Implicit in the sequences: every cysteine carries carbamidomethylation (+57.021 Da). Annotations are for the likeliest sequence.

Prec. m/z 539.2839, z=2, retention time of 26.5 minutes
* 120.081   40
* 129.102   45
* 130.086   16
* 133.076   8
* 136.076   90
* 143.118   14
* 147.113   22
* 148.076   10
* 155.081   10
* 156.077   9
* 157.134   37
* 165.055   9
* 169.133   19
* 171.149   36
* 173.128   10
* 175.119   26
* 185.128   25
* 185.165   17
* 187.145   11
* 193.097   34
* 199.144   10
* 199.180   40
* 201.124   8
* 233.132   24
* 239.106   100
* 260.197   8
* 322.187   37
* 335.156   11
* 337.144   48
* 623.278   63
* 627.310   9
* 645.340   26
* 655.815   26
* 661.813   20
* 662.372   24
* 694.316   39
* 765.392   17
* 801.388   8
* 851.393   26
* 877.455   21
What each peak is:
147.11,y(1) +K
260.20,y(2) +L
851.39,y(7)
129.10,y(1)-H2O
130.09,y(1)-NH3
199.18,a(2)
Likeliest peptide: LLNTTCDLK, very weak; else LINTTCDLK, very weak
Observed mass: 1076.553 Da

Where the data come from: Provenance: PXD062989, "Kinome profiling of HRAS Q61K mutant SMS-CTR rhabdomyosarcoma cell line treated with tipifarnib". Sample from Homo sapiens. Experimental condition: strain: SMS-CTR; material: rhabdomyosarcoma cell line; genotype: HRAS Q61K mutant; extract: multiplexed kinase inhibitor bead enrichment. The proteins underwent trypsin digestion. Mass spectrometer: Q Exactive HF. Fragmentation method: HCD.